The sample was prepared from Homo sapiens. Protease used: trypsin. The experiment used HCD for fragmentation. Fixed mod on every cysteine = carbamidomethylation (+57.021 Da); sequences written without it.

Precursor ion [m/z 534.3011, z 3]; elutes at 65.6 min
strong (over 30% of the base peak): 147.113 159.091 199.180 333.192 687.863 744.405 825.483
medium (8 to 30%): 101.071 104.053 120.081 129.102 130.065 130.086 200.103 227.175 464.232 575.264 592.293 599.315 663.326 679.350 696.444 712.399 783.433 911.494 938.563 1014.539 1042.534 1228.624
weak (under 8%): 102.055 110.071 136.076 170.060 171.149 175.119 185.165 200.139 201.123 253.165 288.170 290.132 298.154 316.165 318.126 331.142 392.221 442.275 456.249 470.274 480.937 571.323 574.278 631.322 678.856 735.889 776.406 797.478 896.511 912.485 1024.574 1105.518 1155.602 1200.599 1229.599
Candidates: {"LIIRAEELAQMWK": 0.99}
PTMs: none
Formula: C73H121N19O19S
Calculated monoisotopic mass: 1599.8807 Da
Precursor mass error: +0.5 ppm
Intensity explained: 72%
Cleavages seen: 10 of 12
Measured neutral mass: 1599.881 Da
Residues whose order the peaks leave open: R4-E6
Annotated peaks: y1 = 147.113, y2 = 333.192, y3 = 464.232, y4 = 592.293, y5 = 663.326, y6 = 776.406, y10²⁺ = 631.322, y11²⁺ = 687.863, y12²⁺ = 744.405, b2 = 227.175, b6 = 696.444, b7 = 825.483, b8 = 938.563, y1-H2O = 129.102, y1-NH3 = 130.086, y2-NH3 = 316.165, y4-H2O = 574.278, y4-NH3 = 575.264, y11-H2O²⁺ = 678.856, y11-NH3²⁺ = 679.350, y12-NH3²⁺ = 735.889, a2 = 199.180, AQ internal = 200.103, MW-CO internal = 290.132, MW internal = 318.126, AQM internal = 331.142, IRAE internal = 470.274, immonium Q = 101.071, immonium E = 102.055, immonium M = 104.053, immonium W = 159.091